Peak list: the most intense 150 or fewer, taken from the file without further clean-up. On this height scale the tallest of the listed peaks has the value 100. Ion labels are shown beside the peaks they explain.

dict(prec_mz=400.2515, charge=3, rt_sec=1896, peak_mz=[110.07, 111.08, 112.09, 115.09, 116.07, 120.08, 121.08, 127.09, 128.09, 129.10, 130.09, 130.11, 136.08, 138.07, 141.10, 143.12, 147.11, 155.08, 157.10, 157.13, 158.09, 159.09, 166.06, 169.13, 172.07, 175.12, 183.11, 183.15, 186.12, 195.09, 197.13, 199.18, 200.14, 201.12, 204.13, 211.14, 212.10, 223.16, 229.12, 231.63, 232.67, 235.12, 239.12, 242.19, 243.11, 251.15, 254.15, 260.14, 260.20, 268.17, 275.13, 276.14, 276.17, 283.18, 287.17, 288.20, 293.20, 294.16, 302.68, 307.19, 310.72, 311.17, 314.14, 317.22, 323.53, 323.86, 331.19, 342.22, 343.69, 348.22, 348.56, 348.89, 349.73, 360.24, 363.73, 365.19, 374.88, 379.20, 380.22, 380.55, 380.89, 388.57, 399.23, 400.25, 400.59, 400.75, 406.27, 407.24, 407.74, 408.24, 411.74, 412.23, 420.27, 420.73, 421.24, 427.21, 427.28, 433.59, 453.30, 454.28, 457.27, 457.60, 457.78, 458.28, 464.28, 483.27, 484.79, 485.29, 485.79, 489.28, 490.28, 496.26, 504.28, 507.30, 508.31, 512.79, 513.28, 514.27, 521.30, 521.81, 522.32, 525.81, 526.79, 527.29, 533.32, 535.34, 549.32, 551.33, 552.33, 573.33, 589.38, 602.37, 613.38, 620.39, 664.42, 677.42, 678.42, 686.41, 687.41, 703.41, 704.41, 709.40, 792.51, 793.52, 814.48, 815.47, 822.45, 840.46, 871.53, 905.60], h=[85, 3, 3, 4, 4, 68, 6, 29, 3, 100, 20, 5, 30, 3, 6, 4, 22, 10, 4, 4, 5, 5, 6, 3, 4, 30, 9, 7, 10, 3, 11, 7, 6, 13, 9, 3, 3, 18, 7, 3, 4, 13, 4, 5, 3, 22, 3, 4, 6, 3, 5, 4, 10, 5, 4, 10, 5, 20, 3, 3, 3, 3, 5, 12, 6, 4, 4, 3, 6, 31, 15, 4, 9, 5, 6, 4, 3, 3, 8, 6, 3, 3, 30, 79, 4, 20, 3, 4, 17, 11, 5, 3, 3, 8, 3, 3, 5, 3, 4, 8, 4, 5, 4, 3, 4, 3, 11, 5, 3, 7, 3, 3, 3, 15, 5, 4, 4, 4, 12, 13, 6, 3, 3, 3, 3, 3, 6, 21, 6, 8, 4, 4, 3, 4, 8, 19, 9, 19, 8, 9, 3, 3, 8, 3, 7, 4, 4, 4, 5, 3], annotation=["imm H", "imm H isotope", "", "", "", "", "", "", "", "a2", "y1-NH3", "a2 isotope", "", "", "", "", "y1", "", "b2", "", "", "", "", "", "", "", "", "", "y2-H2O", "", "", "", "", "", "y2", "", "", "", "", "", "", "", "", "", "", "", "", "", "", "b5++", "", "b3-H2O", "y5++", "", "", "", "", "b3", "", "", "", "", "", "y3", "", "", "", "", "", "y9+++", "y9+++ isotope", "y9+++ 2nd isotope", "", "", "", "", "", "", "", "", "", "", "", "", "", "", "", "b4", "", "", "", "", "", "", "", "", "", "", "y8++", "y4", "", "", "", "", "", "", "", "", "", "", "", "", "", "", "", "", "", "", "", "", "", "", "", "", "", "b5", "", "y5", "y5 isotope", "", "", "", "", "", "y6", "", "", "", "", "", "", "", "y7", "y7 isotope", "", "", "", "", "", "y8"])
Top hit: GVHIKLPHLGK
Conf.: 0.99
Intensity explained: 31%
Neutral mass: 1197.733 Da

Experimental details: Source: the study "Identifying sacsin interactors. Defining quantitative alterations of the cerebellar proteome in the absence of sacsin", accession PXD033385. Species listed for the study: Homo sapiens and Mus musculus. Recorded for this sample: strain: C57BL/6; material: cerebellum; genotype: Sacs knockout; extract: whole tissue lysate (8 M urea); method: Orbitrap Exploris 480. Protease: trypsin. Ion dissociation was performed by HCD.